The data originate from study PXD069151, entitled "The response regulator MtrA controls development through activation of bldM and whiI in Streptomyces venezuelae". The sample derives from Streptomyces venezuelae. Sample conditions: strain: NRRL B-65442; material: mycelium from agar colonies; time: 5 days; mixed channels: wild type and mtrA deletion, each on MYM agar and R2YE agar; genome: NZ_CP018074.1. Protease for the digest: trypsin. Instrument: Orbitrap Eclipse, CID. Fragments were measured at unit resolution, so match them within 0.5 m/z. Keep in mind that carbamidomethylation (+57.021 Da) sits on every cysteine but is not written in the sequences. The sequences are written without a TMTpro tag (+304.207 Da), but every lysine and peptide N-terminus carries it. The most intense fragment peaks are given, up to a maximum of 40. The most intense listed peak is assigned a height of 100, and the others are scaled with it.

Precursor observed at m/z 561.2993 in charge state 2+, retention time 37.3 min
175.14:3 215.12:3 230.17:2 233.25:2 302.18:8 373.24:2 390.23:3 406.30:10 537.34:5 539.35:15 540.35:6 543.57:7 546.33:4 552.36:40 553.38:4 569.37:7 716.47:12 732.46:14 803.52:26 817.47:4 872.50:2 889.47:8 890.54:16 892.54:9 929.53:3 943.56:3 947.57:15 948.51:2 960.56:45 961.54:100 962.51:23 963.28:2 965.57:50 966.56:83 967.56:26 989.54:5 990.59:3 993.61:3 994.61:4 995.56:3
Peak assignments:
- 175.14: y1 +R
- 390.23: y4 +ASG
- 716.47: y6 +YY
- 406.30: b1 +T
- 569.37: b2 +Y
- 732.46: b3 +Y
- 803.52: b4 +A
- 890.54: b5 +S
- 947.57: b6 +G
- 215.12: y2-17
- 302.18: y3-17
- 373.24: y4-17
- 872.50: b5-18
- 929.53: b6-18
- 552.36: precursor-18^2
- 948.51: b6 isotope
Interpretation: TYYASGR, probability 99%
Modifications: only the fixed ones
Molecular formula: C44[13C]7H77N11[15N]2O15
Calculated monoisotopic mass: 1120.5838 Da
Error: +0.3 ppm
Explained intensity: 29%
Bond coverage: 6 of 6
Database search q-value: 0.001
Precursor neutral mass: 1120.584 Da